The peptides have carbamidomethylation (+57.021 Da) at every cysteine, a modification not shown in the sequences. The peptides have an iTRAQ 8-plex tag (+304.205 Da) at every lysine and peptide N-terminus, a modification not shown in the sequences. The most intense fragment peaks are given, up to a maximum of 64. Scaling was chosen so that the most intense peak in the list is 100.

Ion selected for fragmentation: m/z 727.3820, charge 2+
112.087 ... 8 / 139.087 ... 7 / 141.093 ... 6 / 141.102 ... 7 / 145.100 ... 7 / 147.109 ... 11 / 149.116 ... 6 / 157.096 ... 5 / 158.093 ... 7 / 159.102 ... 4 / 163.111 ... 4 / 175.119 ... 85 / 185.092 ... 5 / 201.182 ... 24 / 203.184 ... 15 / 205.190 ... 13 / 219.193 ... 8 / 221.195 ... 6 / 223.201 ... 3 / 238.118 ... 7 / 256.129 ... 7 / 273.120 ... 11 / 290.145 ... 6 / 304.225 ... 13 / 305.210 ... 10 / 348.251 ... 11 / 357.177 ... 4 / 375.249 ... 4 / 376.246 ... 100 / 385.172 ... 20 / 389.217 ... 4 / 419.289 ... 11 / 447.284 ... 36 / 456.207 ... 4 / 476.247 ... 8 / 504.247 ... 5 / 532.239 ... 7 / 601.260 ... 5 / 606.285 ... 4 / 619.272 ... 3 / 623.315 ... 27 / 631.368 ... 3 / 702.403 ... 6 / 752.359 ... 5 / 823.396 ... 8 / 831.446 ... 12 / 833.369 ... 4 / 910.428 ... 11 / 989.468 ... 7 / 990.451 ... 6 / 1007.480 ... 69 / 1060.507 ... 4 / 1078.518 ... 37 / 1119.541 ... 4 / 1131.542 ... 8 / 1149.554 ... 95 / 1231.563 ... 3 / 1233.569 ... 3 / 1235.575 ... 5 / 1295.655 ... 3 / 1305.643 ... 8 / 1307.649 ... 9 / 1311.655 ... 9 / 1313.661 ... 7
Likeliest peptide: AAPSAEFSVDR
P(correct): 99%
Modifications: only the fixed ones
Formula: C56[13C]7H100N17[15N]O21
Calculated monoisotopic mass: 1452.7516 Da
Precursor mass error: -1.5 ppm
Share of listed intensity explained: 63%
Order not shown by the fragments: none
Fragment ions: b1 = 376.246; y1 = 175.119; y9 = 1007.480; y10 = 1078.518; b2 = 447.284; y5 = 623.315; int. PSAE = 385.172; b6 = 831.446; y2-NH3 = 273.120; y8 = 910.428; a2 = 419.289; a1 = 348.251; Imm-R-NH3 = 112.087; y7 = 823.396; y4 = 476.247; y9-H2O = 989.468; y1-NH3 = 158.093; int. APS-H2O = 238.118; int. APS = 256.129; int. PSAEF = 532.239; y2 = 290.145; y9-NH3 = 990.451; b5 = 702.403; y6 = 752.359; y9^2 = 504.247; int. PS-CO = 157.096; int. PS = 185.092; y10-H2O = 1060.507; y5-NH3 = 606.285; y3 = 389.217; int. PSAEFS = 619.272; b4 = 631.368

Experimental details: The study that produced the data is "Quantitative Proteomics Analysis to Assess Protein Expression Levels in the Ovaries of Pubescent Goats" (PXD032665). Taxon: Capra hircus. Sample conditions: strain: Anhui white goat; material: ovary; itraq mix: prepubertal and pubertal ovaries. Protease: trypsin. The peptides were measured on Q Exactive HF.